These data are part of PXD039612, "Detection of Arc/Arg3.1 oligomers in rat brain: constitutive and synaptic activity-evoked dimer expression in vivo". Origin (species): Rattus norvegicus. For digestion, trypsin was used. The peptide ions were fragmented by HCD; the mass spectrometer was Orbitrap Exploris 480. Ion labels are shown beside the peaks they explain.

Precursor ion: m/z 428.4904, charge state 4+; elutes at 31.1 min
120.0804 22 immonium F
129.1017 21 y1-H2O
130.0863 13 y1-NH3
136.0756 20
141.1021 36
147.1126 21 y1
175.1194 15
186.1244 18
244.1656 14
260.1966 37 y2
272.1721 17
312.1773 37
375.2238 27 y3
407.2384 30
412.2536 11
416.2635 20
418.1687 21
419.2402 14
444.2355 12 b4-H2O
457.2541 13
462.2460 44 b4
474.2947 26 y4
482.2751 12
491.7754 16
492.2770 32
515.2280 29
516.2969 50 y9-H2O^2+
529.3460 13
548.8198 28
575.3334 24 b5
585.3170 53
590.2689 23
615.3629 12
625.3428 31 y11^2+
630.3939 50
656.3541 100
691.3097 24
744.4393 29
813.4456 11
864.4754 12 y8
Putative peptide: GRFTISK[Carbamidomethyl]TSTTVDLK
Confidence: moderate, 70%
Observed mass: 1709.932 Da